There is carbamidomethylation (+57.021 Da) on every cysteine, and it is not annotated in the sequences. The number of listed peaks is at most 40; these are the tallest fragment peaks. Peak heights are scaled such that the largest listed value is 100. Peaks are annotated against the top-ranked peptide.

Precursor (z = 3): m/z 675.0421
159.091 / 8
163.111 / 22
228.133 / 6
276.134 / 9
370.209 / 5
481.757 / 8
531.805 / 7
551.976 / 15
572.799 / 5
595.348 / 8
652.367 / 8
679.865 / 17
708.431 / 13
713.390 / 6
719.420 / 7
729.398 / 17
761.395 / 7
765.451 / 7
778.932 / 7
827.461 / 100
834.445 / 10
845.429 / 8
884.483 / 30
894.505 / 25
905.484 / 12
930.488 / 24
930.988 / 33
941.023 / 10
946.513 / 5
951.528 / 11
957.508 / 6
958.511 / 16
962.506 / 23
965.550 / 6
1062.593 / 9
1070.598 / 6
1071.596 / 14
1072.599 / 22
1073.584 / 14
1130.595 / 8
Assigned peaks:
* 572.80 = y10++
* 679.87 = y12++ +TI
* 729.40 = y13++ +V
* 778.93 = y14++ +V
* 827.46 = y15++ +P
* 884.48 = y16++ +N
* 941.02 = y17++ +L
* 370.21 = b4
Best candidate: AALNPVVTILVDCATRPGR
Confidence in the match: 90%
Other contenders: n/a
Formula: C87H151N27O26S | Calculated mass: 2022.1044 Da | Protein: Uncharacterized protein (FEAC_04950, A0A0D8FYR8) | Location: 2-20 | Protein's organism: Ferrimicrobium acidiphilum | Precursor neutral mass: 2022.104 Da | Order taken from the database: T8-I9, L10-R19

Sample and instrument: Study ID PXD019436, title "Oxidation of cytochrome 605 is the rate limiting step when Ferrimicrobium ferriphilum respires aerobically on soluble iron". The sample derives from Ferrimicrobium acidiphilum DSM 19497. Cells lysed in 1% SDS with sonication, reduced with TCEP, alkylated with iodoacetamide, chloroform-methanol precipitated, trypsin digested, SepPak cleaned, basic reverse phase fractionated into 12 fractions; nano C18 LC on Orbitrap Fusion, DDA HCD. Recorded for this sample: strain: DSM 19497; material: cells. The proteins underwent trypsin digestion. Note that the data were acquired on Orbitrap Fusion with HCD fragmentation.